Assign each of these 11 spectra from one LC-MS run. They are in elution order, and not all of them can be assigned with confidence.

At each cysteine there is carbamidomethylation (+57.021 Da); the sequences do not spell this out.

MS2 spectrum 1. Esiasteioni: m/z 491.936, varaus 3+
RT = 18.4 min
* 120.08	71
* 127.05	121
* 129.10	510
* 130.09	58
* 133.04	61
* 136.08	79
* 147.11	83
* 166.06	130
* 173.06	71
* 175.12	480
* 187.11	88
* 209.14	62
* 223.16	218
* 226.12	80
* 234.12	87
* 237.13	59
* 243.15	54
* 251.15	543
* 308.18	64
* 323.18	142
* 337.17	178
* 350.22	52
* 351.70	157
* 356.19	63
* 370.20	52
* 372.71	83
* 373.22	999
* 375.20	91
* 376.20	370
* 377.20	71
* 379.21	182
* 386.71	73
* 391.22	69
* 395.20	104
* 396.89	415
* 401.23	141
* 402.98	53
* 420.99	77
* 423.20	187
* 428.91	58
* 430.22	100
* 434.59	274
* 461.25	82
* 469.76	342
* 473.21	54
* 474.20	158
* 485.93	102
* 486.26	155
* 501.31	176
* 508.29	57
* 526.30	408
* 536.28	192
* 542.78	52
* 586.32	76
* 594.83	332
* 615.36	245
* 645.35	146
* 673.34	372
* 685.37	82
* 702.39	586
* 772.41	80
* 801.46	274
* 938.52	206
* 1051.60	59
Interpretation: GDIHLHVSNKPTR - 0.99
Residues the ladder does not order: G1-D2, P11-T12
Ions assigned: 173.06 [b2], 175.12 [y1], 187.11 [y3²⁺], 209.14 [HV-CO internal], 223.16 [IH-CO internal], 237.13 [HV internal], 243.15 [NK internal], 251.15 [IH internal], 308.18 [y5²⁺], 337.17 [b6²⁺], 350.22 [LHV internal], 351.70 [y6²⁺], 356.19 [y3-NH3], 373.22 [y3], 386.71 [b7²⁺], 395.20 [a4], 396.89 [y10³⁺], 401.23 [y7²⁺], 423.20 [b4], 430.22 [b8²⁺], 434.59 [y11³⁺], 461.25 [y8-NH3²⁺], 469.76 [y8²⁺], 485.93 [precursor-H2O³⁺], 486.26 [precursor-NH3³⁺], 501.31 [y4], 508.29 [a5], 526.30 [y9²⁺], 536.28 [b5], 542.78 [b10-NH3²⁺], 586.32 [y10-NH3²⁺], 594.83 [y10²⁺], 615.36 [y5], 645.35 [a6], 673.34 [b6], 685.37 [y6-NH3], 702.39 [y6], 772.41 [b7], 801.46 [y7], 938.52 [y8], 1051.60 [y9]

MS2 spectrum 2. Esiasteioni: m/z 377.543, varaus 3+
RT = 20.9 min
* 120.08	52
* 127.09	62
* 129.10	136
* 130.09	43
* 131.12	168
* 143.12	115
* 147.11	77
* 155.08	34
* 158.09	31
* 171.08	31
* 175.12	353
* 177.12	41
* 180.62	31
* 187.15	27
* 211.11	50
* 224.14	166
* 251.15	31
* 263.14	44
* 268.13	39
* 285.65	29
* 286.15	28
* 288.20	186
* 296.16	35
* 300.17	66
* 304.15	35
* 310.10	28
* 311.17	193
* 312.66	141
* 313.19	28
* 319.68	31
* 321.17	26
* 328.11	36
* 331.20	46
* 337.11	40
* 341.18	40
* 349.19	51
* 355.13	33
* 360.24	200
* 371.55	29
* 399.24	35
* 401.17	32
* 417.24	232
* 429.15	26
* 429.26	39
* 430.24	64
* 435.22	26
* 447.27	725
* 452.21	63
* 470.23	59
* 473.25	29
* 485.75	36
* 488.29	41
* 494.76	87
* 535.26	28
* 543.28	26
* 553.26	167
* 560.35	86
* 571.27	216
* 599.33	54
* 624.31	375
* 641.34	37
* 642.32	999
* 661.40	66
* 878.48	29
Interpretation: GIT(-h2o)SETISGKR - 0.45; else GITSE(-h2o)TISGKR - 0.25; else GITS(-h2o)ETISGKR - 0.20
Localization is not certain.
Protein match: Plasminogen (plg, A0A8C4EPU0)
Ions assigned (first sequence): 143.12 [a2], 158.09 [y1-NH3], 175.12 [y1], 180.62 [y3²⁺], 224.14 [y4²⁺], 313.19 [a4], 331.20 [y6²⁺], 341.18 [b4], 360.24 [y3], 401.17 [T(-h2o)SET internal], 429.26 [y4-H2O], 430.24 [y4-NH3], 447.27 [y4], 452.21 [b5-H2O], 470.23 [b5], 553.26 [b6-H2O], 560.35 [y5], 571.27 [b6], 661.40 [y6]

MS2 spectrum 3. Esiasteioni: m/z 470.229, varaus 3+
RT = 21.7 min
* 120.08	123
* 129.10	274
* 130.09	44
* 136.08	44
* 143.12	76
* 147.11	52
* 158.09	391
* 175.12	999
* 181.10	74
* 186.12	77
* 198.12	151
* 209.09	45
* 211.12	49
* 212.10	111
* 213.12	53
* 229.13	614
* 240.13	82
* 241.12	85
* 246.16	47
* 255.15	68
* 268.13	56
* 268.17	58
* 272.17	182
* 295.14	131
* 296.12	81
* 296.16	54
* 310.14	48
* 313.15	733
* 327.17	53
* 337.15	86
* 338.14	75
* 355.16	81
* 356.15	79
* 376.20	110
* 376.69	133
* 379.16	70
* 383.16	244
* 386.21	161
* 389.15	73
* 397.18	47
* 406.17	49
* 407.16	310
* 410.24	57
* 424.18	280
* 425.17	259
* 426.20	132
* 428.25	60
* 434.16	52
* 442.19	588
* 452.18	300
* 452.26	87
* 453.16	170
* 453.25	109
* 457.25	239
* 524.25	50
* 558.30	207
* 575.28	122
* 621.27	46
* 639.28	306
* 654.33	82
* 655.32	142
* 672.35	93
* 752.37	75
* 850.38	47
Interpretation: KM(ox)TFDPNTANPR with an M+1 precursor - 0.99
Protein match: B30.2/SPRY domain-containing protein (si:ch211-14a17.10, A0A8P4GA14); Residues the ladder does not order: K1-F4
Ions assigned: 120.08 [F immonium], 158.09 [y1-NH3], 175.12 [y1], 212.10 [PN internal], 229.13 [y4²⁺], 255.15 [y2-NH3], 272.17 [y2], 295.14 [PNT-H2O internal], 313.15 [PNT internal], 376.20 [y7-H2O²⁺], 376.69 [y7-NH3²⁺], 386.21 [y3], 457.25 [y4], 524.25 [b4], 558.30 [y5], 575.28 [b5-CH4SO], 621.27 [b5-H2O], 639.28 [b5], 654.33 [y6-H2O], 655.32 [y6-NH3], 672.35 [y6], 752.37 [y7-NH3], 850.38 [b7]

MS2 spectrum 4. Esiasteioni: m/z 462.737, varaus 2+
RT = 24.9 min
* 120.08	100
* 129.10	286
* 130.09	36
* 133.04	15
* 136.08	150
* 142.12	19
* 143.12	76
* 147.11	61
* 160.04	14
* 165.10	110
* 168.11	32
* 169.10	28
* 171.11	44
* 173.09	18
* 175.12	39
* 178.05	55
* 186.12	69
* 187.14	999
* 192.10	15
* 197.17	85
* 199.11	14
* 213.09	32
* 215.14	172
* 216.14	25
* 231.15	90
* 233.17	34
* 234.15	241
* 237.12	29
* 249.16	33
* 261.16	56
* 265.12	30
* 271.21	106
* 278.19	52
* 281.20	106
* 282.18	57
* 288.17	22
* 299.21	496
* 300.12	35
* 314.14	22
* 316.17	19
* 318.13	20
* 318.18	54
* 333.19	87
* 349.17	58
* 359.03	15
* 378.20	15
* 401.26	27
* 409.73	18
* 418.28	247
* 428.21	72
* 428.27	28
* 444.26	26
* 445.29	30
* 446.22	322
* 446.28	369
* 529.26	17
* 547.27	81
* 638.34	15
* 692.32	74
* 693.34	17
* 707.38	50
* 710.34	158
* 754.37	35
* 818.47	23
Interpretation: TLYTPN(deam)SK - 0.99
Protein match: Complement component c3-1 (C3, F8R8R0); Residues the ladder does not order: T1-L2
Ions assigned: 129.10 [y1-H2O], 130.09 [y1-NH3], 136.08 [Y immonium], 147.11 [y1], 171.11 [TP-CO internal], 187.14 [a2], 199.11 [TP internal], 213.09 [PN(deam) internal], 215.14 [b2], 216.14 [y2-H2O], 234.15 [y2], 237.12 [YT-CO internal], 265.12 [YT internal], 300.12 [PN(deam)S internal], 314.14 [TPN(deam) internal], 349.17 [y3], 378.20 [b3], 446.22 [y4], 529.26 [y5-H2O], 547.27 [y5], 692.32 [y6-H2O], 710.34 [y6]

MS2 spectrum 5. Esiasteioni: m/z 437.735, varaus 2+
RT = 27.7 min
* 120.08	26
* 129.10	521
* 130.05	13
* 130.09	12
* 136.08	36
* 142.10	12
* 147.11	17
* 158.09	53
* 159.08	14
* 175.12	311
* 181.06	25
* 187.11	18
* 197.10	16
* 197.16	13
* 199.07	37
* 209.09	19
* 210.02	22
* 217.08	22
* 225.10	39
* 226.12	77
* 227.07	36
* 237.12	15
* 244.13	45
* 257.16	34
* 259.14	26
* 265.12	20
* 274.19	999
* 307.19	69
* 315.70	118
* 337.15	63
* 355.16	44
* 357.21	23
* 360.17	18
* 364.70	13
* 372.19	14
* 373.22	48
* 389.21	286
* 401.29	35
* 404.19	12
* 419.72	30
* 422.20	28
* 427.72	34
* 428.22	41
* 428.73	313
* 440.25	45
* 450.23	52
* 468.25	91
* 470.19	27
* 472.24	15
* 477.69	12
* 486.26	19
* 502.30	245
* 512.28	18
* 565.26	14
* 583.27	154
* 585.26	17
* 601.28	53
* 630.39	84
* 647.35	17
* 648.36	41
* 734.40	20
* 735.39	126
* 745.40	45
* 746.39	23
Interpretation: EDKIDVR - 0.99
Protein match: Catechol-O-methyltransferase domain containing 1 (comtd1, A0A8C4GUG2); Residues the ladder does not order: none
Ions assigned: 158.09 [y1-NH3], 175.12 [y1], 217.08 [a2], 227.07 [b2-H2O], 244.13 [DK internal], 257.16 [y2-NH3], 274.19 [y2], 307.19 [y5-NH3²⁺], 315.70 [y5²⁺], 355.16 [b3-H2O], 357.21 [DKI internal], 364.70 [y6-NH3²⁺], 372.19 [y3-NH3], 373.22 [y6²⁺], 389.21 [y3], 428.73 [precursor-H2O²⁺], 468.25 [b4-H2O], 472.24 [DKID internal], 486.26 [b4], 502.30 [y4], 583.27 [b5-H2O], 601.28 [b5], 630.39 [y5]

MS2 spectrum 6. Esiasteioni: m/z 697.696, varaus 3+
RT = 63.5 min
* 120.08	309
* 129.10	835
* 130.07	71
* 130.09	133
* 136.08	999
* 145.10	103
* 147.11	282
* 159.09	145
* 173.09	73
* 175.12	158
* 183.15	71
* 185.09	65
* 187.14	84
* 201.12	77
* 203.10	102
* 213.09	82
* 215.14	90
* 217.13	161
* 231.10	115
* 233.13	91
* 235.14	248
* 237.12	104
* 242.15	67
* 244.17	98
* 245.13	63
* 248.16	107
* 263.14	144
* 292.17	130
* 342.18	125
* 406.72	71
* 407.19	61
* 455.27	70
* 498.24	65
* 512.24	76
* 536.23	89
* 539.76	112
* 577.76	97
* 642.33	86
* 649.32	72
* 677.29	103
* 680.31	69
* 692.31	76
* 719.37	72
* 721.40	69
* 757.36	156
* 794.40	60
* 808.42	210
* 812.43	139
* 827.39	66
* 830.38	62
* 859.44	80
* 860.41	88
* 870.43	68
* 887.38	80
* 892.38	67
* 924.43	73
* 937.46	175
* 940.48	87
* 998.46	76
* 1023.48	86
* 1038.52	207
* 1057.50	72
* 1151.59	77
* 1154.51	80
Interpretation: YKPPPN(deam)ELLTESTQTLMK - 0.85
Residues the ladder does not order: Y1-K2, P3-E7, T13-M17
Ions assigned: 129.10 [y1-H2O], 130.09 [y1-NH3], 136.08 [Y immonium], 147.11 [y1], 292.17 [b2], 407.19 [PPPN(deam) internal], 642.33 [b11²⁺], 649.32 [PPPN(deam)EL internal], 721.40 [y6], 794.40 [y14-H2O²⁺], 808.42 [y7], 827.39 [b7], 937.46 [y8], 940.48 [b8], 1038.52 [y9], 1151.59 [y10]

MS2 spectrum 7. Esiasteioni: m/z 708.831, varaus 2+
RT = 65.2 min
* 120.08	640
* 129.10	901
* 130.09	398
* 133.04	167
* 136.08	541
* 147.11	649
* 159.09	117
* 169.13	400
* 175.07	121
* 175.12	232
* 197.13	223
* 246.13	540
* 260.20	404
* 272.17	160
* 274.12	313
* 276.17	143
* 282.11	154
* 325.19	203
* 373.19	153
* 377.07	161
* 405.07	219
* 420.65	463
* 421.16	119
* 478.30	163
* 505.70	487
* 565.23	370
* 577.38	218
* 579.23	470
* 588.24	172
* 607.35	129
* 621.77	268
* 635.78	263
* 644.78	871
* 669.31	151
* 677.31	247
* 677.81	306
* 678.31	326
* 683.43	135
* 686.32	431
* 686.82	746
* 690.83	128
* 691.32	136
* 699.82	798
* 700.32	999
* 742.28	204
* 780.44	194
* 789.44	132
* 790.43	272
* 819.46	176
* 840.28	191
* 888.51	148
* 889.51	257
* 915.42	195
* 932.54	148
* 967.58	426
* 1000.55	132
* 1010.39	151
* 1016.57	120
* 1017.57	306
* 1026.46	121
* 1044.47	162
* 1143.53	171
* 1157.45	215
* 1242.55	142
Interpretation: CLVEGAGDVAFIK plus a calcium ion in place of two protons (+37.947 Da), site not determined - 0.90
Ions assigned: 120.08 [F immonium], 129.10 [y1-H2O], 130.09 [y1-NH3], 133.04 [a1], 147.11 [y1], 246.13 [a2], 260.20 [y2], 274.12 [b2], 373.19 [b3], 478.30 [y4], 577.38 [y5], 669.31 [b7-H2O], 699.82 [precursor-H2O²⁺], 700.32 [precursor-NH3²⁺], 840.28 [b8], 915.42 [y9], 1010.39 [b10], 1026.46 [y10-H2O], 1044.47 [y10], 1143.53 [y11], 1157.45 [b11]

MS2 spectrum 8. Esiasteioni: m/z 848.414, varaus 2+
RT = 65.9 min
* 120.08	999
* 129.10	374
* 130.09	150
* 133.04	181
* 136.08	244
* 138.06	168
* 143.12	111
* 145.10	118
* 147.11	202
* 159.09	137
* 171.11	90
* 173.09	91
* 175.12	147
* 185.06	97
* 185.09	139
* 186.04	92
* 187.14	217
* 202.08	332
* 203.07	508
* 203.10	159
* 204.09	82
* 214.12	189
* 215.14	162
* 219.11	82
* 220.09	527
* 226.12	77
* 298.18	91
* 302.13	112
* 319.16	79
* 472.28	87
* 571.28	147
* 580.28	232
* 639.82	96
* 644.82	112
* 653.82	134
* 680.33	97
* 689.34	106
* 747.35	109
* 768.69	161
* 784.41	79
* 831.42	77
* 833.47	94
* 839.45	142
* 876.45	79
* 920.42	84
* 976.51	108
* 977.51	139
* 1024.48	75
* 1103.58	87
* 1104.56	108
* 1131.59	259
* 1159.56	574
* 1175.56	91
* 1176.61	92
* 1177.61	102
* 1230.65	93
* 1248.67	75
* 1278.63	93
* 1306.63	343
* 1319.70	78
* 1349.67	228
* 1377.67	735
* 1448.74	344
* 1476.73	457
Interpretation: TTLDQIRDSEFAVNS - 0.90
Protein match: Apolipoprotein C-I (apoc1, A0A8P4K6A5); Residues the ladder does not order: L3-E10, N14-S15
Ions assigned: 120.08 [F immonium], 143.12 [AV-CO internal], 171.11 [AV internal], 185.09 [b2-H2O], 187.14 [TL-CO internal], 202.08 [y2-H2O], 203.07 [y2-NH3], 203.10 [b2], 214.12 [VN internal], 215.14 [TL internal], 219.11 [FA internal], 220.09 [y2], 298.18 [b3-H2O], 302.13 [y3-NH3], 319.16 [y3], 571.28 [b10-H2O²⁺], 580.28 [b10²⁺], 644.82 [b11-H2O²⁺], 653.82 [b11²⁺], 680.33 [b12-H2O²⁺], 689.34 [b12²⁺], 1159.56 [b10], 1306.63 [b11], 1349.67 [a12], 1377.67 [b12], 1448.74 [a13], 1476.73 [b13]

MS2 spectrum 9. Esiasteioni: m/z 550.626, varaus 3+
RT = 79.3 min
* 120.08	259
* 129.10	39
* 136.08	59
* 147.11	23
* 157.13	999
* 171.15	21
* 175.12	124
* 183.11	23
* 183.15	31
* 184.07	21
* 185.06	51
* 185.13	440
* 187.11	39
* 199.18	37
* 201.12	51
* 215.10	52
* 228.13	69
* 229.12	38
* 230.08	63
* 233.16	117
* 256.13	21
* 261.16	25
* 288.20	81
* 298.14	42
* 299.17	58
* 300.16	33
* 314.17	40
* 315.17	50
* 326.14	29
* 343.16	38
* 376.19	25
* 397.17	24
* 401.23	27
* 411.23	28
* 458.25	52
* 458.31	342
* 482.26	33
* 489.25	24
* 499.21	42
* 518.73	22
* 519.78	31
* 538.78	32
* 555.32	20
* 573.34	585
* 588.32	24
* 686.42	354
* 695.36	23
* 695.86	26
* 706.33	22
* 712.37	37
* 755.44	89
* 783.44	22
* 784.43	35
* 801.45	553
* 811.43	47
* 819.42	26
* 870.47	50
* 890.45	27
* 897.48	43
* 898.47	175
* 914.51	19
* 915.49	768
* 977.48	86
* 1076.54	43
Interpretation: FLDVVVSALSRQYH(ox) - 0.35
Ions assigned: 120.08 [F immonium], 136.08 [Y immonium], 233.16 [a2], 261.16 [b2], 376.19 [b3], 489.25 [y8²⁺], 538.78 [y9²⁺], 588.32 [y10²⁺], 695.36 [y12²⁺], 706.33 [y5], 819.42 [y6], 890.45 [y7], 977.48 [y8], 1076.54 [y9]

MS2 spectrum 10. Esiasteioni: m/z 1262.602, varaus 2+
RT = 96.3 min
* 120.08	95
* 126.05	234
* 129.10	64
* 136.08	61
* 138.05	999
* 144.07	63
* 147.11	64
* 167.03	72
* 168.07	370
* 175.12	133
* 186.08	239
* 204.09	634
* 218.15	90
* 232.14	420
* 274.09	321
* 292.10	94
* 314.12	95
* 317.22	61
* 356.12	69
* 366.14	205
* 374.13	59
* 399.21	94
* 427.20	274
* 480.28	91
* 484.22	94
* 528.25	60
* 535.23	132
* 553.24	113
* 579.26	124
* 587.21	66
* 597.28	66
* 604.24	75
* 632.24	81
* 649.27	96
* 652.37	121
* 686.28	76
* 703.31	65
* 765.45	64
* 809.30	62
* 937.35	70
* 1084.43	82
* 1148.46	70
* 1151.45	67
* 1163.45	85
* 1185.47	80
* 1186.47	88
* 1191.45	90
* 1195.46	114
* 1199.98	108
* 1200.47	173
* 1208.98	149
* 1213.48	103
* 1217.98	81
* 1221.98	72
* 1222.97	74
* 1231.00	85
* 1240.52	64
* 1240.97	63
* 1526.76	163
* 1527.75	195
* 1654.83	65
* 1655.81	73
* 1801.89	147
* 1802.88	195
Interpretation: NDGSFTVFQGDQSSTWLTAYVAK with an M+2 precursor - 0.90
Protein match: Complement C3 (LOC127354389, A0A8C4HN87); Residues the ladder does not order: N1-S4, F5-V7, G10-W16, T18-A19
Ions assigned: 120.08 [F immonium], 129.10 [y1-H2O], 136.08 [Y immonium], 147.11 [y1], 218.15 [y2], 317.22 [y3], 356.12 [b4-H2O], 374.13 [b4], 480.28 [y4], 604.24 [b6-H2O], 652.37 [y6], 703.31 [b7-H2O], 765.45 [y7], 1151.45 [b11-NH3], 1526.76 [y14], 1527.75 [y14 isotope], 1654.83 [y15], 1801.89 [y16]

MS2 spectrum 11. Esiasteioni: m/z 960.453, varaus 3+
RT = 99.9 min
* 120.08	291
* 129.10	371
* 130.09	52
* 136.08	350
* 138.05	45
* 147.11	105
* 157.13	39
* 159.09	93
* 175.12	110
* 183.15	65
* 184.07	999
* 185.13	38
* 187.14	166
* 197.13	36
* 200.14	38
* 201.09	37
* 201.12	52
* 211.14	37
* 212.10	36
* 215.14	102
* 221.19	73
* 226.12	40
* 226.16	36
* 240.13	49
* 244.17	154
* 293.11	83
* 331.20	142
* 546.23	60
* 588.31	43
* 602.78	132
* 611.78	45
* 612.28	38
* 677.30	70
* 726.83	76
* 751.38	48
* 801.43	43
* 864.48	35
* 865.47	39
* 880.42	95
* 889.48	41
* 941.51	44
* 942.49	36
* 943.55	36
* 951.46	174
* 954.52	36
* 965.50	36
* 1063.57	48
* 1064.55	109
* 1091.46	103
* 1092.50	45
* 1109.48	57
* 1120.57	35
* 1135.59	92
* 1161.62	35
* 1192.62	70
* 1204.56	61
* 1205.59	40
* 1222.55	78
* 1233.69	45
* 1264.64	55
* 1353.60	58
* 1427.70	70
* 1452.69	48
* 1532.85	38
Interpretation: VN(deam)GGYESTQATIMVYEAIAEYWASPK - 0.80; else VNGGYESTQ(deam)ATIMVYEAIAEYWASPK - 0.05
Localization is not certain.
Protein match: Complement component c3-1 (C3, F8R8R0)
Ions assigned (first sequence): 129.10 [y1-H2O], 130.09 [y1-NH3], 136.08 [Y immonium], 147.11 [y1], 159.09 [W immonium], 226.16 [y2-H2O], 244.17 [y2], 331.20 [y3], 588.31 [y5], 751.38 [y6], 880.42 [y7], 951.46 [y8], 1064.55 [y9], 1091.46 [b11-H2O], 1109.48 [b11], 1135.59 [y10], 1204.56 [b12-H2O], 1222.55 [b12], 1264.64 [y11], 1353.60 [b13], 1427.70 [y12], 1452.69 [b14]

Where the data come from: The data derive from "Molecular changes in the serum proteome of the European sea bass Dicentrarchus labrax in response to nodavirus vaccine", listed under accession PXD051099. Organism: Dicentrarchus labrax. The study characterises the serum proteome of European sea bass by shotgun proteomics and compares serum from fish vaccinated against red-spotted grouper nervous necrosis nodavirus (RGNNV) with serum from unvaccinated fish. Cleaved with trypsin. The mass spectrometer used for acquisition was Orbitrap Exploris 480.